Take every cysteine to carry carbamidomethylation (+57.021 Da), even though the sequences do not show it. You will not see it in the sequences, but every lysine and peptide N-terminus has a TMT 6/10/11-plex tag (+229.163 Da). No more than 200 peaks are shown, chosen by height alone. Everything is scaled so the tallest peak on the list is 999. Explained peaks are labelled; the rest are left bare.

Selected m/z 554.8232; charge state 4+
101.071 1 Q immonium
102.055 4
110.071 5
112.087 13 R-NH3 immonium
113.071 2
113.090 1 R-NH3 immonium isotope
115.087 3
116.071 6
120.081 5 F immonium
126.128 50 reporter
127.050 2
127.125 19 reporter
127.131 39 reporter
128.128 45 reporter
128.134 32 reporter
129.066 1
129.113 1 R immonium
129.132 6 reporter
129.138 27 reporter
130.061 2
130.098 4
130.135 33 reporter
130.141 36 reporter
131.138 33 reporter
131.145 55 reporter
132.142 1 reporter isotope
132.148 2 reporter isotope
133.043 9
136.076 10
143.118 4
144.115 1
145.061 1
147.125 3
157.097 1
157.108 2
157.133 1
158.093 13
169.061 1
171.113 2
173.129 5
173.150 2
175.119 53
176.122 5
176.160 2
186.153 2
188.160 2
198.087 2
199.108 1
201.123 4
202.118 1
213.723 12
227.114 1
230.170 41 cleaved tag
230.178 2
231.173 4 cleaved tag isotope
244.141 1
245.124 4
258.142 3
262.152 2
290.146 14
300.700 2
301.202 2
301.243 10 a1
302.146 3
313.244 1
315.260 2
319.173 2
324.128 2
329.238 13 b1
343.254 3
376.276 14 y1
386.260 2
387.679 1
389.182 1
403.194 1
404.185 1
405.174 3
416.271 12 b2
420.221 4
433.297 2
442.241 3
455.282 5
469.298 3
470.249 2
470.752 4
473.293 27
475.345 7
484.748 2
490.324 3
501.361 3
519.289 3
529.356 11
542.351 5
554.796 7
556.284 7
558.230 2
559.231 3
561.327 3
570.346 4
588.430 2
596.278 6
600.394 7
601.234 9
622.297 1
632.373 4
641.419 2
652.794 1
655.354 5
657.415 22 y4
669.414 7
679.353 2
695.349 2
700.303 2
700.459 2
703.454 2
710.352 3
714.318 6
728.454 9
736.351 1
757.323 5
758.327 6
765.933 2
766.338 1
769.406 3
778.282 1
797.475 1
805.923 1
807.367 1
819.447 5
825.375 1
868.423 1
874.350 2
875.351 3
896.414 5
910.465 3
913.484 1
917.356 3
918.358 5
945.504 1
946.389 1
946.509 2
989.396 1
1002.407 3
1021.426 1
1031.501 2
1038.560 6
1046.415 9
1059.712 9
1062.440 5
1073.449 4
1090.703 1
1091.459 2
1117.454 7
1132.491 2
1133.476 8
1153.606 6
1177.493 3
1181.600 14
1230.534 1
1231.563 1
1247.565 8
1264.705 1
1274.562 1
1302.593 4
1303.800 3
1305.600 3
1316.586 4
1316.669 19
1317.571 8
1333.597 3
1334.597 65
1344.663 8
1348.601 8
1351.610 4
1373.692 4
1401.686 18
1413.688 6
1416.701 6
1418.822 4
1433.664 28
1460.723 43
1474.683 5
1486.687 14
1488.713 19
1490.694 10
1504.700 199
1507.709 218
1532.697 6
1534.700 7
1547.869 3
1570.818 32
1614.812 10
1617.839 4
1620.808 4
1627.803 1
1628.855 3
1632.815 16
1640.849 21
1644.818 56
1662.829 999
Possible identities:
#1 VSFPRSAGRIQMSPPK (prob. 75%)
Observed mass: 2215.264 Da

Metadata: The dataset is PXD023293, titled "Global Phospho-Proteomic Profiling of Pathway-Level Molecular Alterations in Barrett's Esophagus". The analysed material came from Homo sapiens. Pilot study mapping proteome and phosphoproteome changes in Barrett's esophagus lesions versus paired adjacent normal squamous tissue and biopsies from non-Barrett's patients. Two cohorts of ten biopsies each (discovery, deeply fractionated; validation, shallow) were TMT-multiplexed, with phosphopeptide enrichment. Sample details: material: esophageal biopsy; multiplexed: Barrett's esophagus, paired adjacent normal and non-Barrett's control biopsies. Enzyme: trypsin. The instrument in this experiment was Q Exactive HF-X. The software merged each recognised isotope cluster into one peak at charge 1.